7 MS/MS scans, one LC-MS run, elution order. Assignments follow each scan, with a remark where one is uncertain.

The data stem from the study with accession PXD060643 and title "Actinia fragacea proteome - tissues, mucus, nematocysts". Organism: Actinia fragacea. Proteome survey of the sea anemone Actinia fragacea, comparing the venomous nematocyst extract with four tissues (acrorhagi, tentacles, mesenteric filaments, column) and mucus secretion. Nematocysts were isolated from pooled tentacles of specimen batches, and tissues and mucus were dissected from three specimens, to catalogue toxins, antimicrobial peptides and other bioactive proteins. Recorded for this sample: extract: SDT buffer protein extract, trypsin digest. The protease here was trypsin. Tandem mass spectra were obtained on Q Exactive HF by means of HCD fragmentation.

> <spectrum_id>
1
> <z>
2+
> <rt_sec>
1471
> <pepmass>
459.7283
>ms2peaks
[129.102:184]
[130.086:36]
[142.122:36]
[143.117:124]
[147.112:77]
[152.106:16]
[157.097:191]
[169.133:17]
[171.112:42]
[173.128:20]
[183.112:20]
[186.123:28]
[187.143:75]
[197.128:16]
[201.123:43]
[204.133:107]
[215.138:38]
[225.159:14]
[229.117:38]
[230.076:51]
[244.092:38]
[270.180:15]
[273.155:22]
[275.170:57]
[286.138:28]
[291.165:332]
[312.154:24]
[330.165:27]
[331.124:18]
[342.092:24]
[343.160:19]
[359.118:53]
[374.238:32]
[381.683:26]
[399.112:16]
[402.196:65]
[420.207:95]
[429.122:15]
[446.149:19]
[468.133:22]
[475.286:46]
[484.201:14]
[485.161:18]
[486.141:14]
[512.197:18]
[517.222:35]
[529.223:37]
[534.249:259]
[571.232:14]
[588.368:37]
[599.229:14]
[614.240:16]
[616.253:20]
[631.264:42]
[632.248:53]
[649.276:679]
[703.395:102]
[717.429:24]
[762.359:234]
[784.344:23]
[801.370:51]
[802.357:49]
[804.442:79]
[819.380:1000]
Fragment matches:
- y1 +K, 147.11
- y2 +G, 204.13
- y3 +S, 291.17
- y4 +E, 420.21
- y5 +N, 534.25
- y6 +D, 649.28
- y7 +I, 762.36
- y7++, 381.68
- y8 +G, 819.38
- b2 +VG, 157.10
- b3 +I, 270.18
- y1-NH3, 130.09
- y2-H2O, 186.12
- y3-H2O, 273.16
- y4-H2O, 402.20
- y5-NH3, 517.22
- y6-H2O, 631.26
- y6-NH3, 632.25
- y8-H2O, 801.37
- y8-NH3, 802.36
- a2, 129.10
- internal GI-CO, 143.12
- internal GI, 171.11
- internal ID-CO, 201.12
- internal ID, 229.12
- internal DN, 230.08
- internal NE, 244.09
- internal GID, 286.14
- internal NES, 331.12
- internal IDN, 343.16
- internal DNE, 359.12
- internal DNES, 446.15
Best candidate: VGIDNESGK
Estimated probability: 0.99
Molecular formula: C37H63N11O16
Precursor mass error: -3.7 ppm
Explained intensity: 81%
Protein: DELTA-actitoxin-Afr1a (B9W5G6)
Termini: one end was not made by the enzyme

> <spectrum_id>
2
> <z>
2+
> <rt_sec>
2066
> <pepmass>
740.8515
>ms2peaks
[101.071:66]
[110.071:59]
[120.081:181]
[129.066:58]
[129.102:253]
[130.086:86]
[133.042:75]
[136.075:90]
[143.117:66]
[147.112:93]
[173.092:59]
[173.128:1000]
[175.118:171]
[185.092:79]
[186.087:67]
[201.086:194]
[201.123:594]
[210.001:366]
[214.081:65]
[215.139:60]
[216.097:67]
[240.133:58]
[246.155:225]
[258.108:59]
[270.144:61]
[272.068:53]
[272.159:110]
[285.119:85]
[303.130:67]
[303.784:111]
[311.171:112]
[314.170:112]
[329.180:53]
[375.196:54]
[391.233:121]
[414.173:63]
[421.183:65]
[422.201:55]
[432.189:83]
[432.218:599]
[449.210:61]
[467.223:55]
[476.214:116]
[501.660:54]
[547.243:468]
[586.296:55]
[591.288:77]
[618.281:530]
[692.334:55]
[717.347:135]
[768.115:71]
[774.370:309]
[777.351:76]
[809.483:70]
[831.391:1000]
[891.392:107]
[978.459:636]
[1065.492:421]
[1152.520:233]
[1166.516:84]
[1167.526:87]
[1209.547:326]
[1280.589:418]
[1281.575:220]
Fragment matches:
- y1 +R, 175.12
- y2 +A, 246.16
- y3 +E, 375.20
- y4 +G, 432.22
- y5 +N[Deamidated], 547.24
- y6 +A, 618.28
- y7 +V, 717.35
- y8 +G, 774.37
- y9 +G, 831.39
- y10 +F, 978.46
- y11 +S, 1065.49
- y12 +S, 1152.52
- y13 +G, 1209.55
- y14 +A, 1280.59
- b2 +SI, 201.12
- b3 +A, 272.16
- b4 +G, 329.18
- b4-H2O, 311.17
- a2, 173.13
- internal AG-CO, 101.07
- internal AG, 129.07
- internal EA-CO, 173.09
- internal EA, 201.09
- internal AGS, 216.10
- internal GEA, 258.11
- internal AGSS, 303.13
- immonium F, 120.08
Best candidate: SIAGSSFGGVAN[Deamidated]GEAR
Estimated probability: 0.99
Molecular formula: C61H97N19O24
Precursor mass error: -4.7 ppm
Explained intensity: 70%
Protein: Trichohyalin-like isoform X1 (LOC116302387, A0A6P8IMB6)

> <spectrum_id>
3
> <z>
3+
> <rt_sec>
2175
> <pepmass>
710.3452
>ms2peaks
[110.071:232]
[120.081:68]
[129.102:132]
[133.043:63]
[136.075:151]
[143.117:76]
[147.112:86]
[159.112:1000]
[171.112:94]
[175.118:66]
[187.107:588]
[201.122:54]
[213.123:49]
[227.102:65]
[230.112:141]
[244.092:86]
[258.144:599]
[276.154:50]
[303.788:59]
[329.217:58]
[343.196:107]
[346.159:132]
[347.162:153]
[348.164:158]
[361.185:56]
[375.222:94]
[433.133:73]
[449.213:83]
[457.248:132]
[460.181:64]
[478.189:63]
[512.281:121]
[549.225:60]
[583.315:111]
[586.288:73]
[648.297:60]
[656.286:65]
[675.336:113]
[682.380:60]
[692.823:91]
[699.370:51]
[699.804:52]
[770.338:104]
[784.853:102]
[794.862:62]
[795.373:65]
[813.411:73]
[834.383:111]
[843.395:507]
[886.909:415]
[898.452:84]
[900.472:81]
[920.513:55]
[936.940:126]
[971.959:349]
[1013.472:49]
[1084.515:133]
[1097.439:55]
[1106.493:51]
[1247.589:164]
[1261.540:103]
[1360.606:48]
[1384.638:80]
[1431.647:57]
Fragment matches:
- y1 +K, 147.11
- y2 +E, 276.15
- y3 +V, 375.22
- y4 +H, 512.28
- y5 +A, 583.32
- y6 +V, 682.38
- y8 +SE, 898.45
- y9 +D, 1013.47
- y10 +A, 1084.52
- y11 +Y, 1247.59
- y12 +H, 1384.64
- y12++, 692.82
- y14++ +GF, 794.86
- y15++ +P, 843.40
- y16++ +S, 886.91
- y18++ +AV, 971.96
- b2 +SV, 187.11
- b3 +A, 258.14
- y1-H2O, 129.10
- y15-H2O++, 834.38
- a2, 159.11
- internal VA-CO, 143.12
- internal VA, 171.11
- immonium H, 110.07
- immonium F, 120.08
- immonium Y, 136.08
Best candidate: SVAVSPGFHYADSEVAHVEK
Estimated probability: 0.99
Molecular formula: C95H141N25O31
Precursor mass error: -4.1 ppm
Explained intensity: 64%
Protein: Uncharacterized protein LOC116298724 (LOC116298724, A0A6P8IBY6)
Termini: one end was not made by the enzyme

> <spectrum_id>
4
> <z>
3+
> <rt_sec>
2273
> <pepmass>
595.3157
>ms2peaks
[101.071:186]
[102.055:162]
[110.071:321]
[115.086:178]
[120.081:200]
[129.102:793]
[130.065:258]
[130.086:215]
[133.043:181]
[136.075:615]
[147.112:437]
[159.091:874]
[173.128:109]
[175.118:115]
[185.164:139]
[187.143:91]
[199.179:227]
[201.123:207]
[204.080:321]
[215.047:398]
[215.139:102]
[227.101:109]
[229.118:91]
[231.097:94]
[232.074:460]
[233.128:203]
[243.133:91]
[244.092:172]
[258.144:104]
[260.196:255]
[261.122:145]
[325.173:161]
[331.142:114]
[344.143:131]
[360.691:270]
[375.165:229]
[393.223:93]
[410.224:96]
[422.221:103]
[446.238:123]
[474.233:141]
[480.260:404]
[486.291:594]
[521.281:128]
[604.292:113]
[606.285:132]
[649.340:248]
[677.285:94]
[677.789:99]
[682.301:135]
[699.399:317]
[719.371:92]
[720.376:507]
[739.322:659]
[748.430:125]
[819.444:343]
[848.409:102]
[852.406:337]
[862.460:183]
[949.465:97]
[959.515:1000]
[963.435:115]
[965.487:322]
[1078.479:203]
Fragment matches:
- y1 +K, 147.11
- y5, 682.30
- y6 +G, 739.32
- y7 +L, 852.41
- y8 +L, 965.49
- b4, 393.22
- b5 +Q, 521.28
- b6 +Q, 649.34
- b6++, 325.17
- b7 +A, 720.38
- b7++, 360.69
- b8 +V, 819.44
- b8++, 410.22
- y1-H2O, 129.10
- y1-NH3, 130.09
- y2-H2O, 258.14
- immonium Q, 101.07
- immonium E, 102.06
- immonium H, 110.07
- immonium Y, 136.08
Best candidate: AHAIQQAVLLGYNEEK
Estimated probability: 0.99
Molecular formula: C79H126N22O25
Precursor mass error: -0.7 ppm
Explained intensity: 39%
Protein: Uncharacterized protein LOC116290938 (LOC116290938, A0A6P8HMQ5)
Termini: one end was not made by the enzyme

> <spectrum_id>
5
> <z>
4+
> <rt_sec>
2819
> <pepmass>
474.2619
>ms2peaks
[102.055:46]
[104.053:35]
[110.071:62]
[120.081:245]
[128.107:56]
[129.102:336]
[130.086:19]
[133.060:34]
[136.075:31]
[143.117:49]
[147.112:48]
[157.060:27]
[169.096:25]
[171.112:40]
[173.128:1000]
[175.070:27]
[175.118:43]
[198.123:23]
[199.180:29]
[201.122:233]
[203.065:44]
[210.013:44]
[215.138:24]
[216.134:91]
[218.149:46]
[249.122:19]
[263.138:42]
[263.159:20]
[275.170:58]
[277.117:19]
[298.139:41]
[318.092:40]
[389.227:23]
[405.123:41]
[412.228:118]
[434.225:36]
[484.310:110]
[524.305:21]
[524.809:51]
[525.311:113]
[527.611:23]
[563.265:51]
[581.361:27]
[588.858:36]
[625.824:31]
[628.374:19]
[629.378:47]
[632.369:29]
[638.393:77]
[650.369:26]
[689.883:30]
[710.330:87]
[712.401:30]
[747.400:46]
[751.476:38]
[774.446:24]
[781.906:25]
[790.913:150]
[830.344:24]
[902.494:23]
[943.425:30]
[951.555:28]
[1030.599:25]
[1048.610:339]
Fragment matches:
- y1 +K, 147.11
- y2 +A, 218.15
- y3 +G, 275.17
- y4 +H, 412.23
- y5 +L, 525.31
- y5++, 263.16
- y6 +L, 638.39
- y7 +L, 751.48
- y9 +AE, 951.56
- y10 +P, 1048.61
- y10++, 524.81
- y11++ +K, 588.86
- y12++ +S, 632.37
- y13++ +D, 689.88
- y14++ +D, 747.40
- y15++ +S, 790.91
- y15+++, 527.61
- b2 +SI, 201.12
- y1-H2O, 129.10
- y1-NH3, 130.09
- y10-H2O, 1030.60
- y15-H2O++, 781.91
- a2, 173.13
- internal PA, 169.10
- internal SD-CO, 175.07
- internal SK-H2O, 198.12
- internal SD, 203.07
- internal SK, 216.13
- internal PAE, 298.14
- internal SDD, 318.09
- internal SDDS, 405.12
- internal PAELL, 524.31
- immonium E, 102.06
- immonium H, 110.07
Best candidate: SIISDDSKPAELLLHGAK
Estimated probability: 0.99
Molecular formula: C83H140N22O28
Precursor mass error: -1.2 ppm
Explained intensity: 72%
Protein: Uncharacterized protein LOC116296656 (LOC116296656, A0A6P8I6C6)
Termini: one end was not made by the enzyme

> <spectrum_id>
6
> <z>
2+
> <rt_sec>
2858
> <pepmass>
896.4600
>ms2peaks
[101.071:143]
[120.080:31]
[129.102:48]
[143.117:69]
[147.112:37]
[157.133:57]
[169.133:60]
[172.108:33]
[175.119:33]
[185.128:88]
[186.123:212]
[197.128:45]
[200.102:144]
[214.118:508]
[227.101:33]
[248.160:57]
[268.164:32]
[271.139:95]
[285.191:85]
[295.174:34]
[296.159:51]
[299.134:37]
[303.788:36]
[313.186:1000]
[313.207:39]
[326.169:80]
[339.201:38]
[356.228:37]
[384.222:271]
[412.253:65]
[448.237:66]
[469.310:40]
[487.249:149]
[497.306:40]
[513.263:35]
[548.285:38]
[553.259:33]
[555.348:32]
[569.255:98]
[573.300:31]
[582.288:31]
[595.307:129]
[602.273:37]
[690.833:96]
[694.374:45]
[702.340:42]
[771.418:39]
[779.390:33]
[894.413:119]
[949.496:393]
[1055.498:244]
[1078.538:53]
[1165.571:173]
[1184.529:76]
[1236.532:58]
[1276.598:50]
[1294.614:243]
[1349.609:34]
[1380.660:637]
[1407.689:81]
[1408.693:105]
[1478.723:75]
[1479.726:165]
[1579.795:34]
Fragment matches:
- y1 +R, 175.12
- y9, 1165.57
- y10 +E, 1294.61
- y11 +L, 1407.69
- y12 +A, 1478.72
- b2 +LA, 185.13
- b3 +Q, 313.19
- b4 +A, 384.22
- b5 +L, 497.31
- y10-H2O, 1276.60
- b3-H2O, 295.17
- b3-NH3, 296.16
- a2, 157.13
- a3, 285.19
- a4, 356.23
- a5, 469.31
- internal AQA, 271.14
- immonium Q, 101.07
- y11 isotope, 1408.69
- y12 isotope, 1479.73
Best candidate: LAQALEMENVM[Oxidation]LEKR with an M+1 precursor
Estimated probability: 0.45
Close rivals: LAQALEM[Oxidation]ENVMLEKR with an M+1 precursor - 0.45
Protein: Uncharacterized protein LOC116306087 (LOC116306087, A0A6P8J2X4)

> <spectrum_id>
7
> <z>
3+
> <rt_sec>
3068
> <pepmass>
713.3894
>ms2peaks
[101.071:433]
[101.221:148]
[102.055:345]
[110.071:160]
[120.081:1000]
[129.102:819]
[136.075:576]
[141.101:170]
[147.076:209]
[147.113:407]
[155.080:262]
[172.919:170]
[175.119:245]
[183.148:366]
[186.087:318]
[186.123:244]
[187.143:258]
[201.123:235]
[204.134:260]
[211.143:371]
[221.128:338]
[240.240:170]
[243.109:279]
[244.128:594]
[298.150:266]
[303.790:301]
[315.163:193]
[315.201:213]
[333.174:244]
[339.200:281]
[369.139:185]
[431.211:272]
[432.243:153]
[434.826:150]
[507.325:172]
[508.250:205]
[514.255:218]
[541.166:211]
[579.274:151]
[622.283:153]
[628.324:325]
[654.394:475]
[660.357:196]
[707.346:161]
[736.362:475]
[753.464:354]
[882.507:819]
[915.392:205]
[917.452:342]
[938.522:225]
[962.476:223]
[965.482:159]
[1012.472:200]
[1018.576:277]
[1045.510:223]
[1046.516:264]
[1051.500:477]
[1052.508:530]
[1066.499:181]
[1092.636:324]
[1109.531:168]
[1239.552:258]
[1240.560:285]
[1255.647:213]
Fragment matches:
- y1 +K, 147.11
- y2 +G, 204.13
- y3 +E, 333.17
- y4 +V, 432.24
- y6 +EV, 660.36
- y8 +EQ, 917.45
- y9 +Q, 1045.51
- y11 +PL, 1255.65
- y11++, 628.32
- b5, 507.33
- b6 +F, 654.39
- b7 +V, 753.46
- b8 +E, 882.51
- b10 +PL, 1092.64
- y1-H2O, 129.10
- y2-H2O, 186.12
- y3-H2O, 315.16
- y9-H2O++, 514.26
- internal PLQ, 339.20
- immonium Q, 101.07
- immonium E, 102.06
- immonium F, 120.08
- y9 isotope, 1046.52
Best candidate: KPAPLFVEPLQEQEVVEGK with an M+1 precursor
Estimated probability: 0.99
Molecular formula: C98H157N23O30
Explained intensity: 43%
Protein: Titin-like isoform X3 (LOC116288075, A0A6P8HDK5)